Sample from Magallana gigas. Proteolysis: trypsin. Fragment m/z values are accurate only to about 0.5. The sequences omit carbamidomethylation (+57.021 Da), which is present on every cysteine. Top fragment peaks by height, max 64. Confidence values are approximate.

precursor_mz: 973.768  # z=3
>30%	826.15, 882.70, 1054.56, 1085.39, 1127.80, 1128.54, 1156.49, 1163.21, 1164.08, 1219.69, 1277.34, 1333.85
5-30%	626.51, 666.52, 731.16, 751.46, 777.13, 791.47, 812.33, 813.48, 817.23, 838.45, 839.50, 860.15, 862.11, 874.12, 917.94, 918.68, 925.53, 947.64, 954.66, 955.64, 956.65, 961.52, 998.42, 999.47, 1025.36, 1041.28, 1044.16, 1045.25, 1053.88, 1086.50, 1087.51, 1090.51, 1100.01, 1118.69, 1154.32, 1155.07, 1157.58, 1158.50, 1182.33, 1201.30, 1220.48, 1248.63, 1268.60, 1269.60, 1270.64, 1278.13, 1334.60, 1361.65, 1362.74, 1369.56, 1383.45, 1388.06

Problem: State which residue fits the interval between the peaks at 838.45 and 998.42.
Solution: For a gap of 159.97, the match is cysteine (C) with carbamidomethylation, with residue mass 160.03.

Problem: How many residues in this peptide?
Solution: 26 amino acid residues.

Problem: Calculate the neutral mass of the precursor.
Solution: Using (m/z − 1.00728) × 3, the mass is 2918.282 Da.

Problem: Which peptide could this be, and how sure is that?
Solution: {"GPVLDIAFCPHNDDVIASCSEDCTVK": "confident, 99%"}

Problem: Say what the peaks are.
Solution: b_7 at 666.52 | y_6 at 751.46 | b_8 at 813.48 | b_15^2+ at 826.15 | y_7 at 838.45 | y_7 iso1 at 839.50 | b_16^2+ at 882.70 | b_17^2+ at 917.94 | y_16^2+ at 925.53 | b_18^2+ at 961.52 | y_8 at 998.42 | y_8 iso1 at 999.47 | y_18^2+ at 1053.88 | y_9 at 1085.39 | y_9 iso1 at 1086.50 | y_19^2+ at 1127.80 | y_10 at 1156.49 | y_10 iso1 at 1157.58 | y_20^2+ at 1163.21 | y_21^2+ at 1219.69 | y_11 at 1269.60 | y_11 iso1 at 1270.64 | y_22^2+ at 1277.34 | y_23^2+ at 1333.85 | y_24^2+ at 1383.45

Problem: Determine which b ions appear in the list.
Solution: b7, b8, b15, b16, b17 and b18.

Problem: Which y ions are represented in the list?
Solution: y6, y7, y8, y9, y10, y11, y16, y18, y19, y20, y21, y22, y23 and y24.

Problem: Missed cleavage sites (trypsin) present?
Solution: No, none.

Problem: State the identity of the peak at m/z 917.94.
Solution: The signal at m/z 917.94 corresponds to b_17^2+, namely the first 17 residues (GPVLDIAFCPHNDDVIA), charge 2+.